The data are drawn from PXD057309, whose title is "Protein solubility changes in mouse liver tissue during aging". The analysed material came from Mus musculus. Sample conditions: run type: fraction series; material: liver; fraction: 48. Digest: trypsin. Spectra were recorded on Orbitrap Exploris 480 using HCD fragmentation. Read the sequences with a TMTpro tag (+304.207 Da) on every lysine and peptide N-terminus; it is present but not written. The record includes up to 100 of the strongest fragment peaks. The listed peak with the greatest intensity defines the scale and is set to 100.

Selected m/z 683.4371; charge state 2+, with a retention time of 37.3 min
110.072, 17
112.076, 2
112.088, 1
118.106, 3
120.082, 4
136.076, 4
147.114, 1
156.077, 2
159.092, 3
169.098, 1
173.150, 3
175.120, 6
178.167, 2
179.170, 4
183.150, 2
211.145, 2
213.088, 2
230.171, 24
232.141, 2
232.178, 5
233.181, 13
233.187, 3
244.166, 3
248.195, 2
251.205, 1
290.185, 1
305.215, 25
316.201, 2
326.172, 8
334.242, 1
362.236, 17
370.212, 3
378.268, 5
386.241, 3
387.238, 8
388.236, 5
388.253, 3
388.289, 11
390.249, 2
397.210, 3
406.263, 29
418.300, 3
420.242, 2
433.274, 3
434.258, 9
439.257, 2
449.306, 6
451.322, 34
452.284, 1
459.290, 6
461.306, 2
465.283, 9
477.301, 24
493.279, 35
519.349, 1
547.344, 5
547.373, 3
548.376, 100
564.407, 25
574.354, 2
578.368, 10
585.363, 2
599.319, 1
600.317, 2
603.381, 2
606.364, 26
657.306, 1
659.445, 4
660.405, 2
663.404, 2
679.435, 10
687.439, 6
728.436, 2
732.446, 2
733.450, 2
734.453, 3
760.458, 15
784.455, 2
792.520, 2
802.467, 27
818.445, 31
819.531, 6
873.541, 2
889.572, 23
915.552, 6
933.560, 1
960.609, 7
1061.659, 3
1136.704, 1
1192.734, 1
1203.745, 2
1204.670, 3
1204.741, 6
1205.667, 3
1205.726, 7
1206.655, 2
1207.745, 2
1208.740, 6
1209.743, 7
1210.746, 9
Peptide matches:
1) TAPLDLK (confidence 99%)
PTMs: only the fixed ones
Formula: C50[13C]14H110N10[15N]4O17
Calculated mass: 1364.8524 Da
Precursor mass error: +5.3 ppm
Explained intensity: 34%
Protein: Histamine N-methyltransferase (Hnmt, Q91VF2)
Location: 254-260
Neutral mass: 1364.860 Da
Residues whose order the peaks leave open: none
Matched peaks:
ion	m/z
whole tag	305.215
int(PLD)	326.172
a(1)+	378.268
y(4)-NH3++	388.253
int(APLD)	397.210
b(1)+	406.263
int(PLDL)	439.257
a(2)+	449.306
y(1)+	451.322
b(2)-H2O+	459.290
b(2)+	477.301
y(2)+	564.407
b(3)+	574.354
a(4)+	659.445
y(3)+	679.435
b(4)+	687.439
b(5)-H2O+	784.455
y(4)+	792.520
b(5)+	802.467
y(5)+	889.572
b(6)+	915.552
y(6)+	960.609
Further peaks fit a co-eluting peptide: GMLPDPK (2+, m/z 683.41): b(2)+ 493.279, y(2)+ 548.376, b(3)+ 606.364, y(3)+ 663.404, y(4)+ 760.458, b(5)+ 818.445, y(5)+ 873.541